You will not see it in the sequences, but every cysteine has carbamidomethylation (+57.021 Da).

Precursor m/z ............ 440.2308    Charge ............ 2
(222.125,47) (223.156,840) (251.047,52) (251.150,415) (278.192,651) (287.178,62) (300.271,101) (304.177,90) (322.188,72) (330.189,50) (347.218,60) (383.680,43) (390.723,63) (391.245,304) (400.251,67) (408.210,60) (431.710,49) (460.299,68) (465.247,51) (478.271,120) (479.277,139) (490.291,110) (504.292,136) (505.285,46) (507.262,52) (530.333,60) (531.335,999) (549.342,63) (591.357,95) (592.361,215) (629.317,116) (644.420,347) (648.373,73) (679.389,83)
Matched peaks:
223.16,a2
251.15,b2
278.19,y2
304.18,b3-H2O
322.19,b3
347.22,y3-H3PO4
391.25,prec-H3PO4(2+)
431.71,prec-NH3(2+)
460.30,y4-H3PO4
504.29,b5-H3PO4
531.34,y5-H3PO4
629.32,y5
644.42,y6-H3PO4
Proposed peptide: HIALS[Phospho]PR[Label:13C(6)]
Match probability: 50%
Alternatives: HLALS[Phospho]PR[Label:13C(6)], 50%
Mass alone cannot separate the I and L versions.
Observed mass: 878.447 Da

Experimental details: The specimen is from Homo sapiens. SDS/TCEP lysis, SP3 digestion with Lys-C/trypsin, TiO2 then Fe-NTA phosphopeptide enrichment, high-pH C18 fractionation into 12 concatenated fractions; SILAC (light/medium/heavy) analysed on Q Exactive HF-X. Sample details: strain: Jurkat (CD22BBz CAR clone) co-incubated with NALM6; material: cells; time: 15 min co-incubation; extract: phosphopeptides (TiO2 and Fe-NTA enrichment); fraction: high pH fraction 5. Proteolysis was carried out with trypsin. Instrument used: Q Exactive HF-X. Fragmentation used: HCD.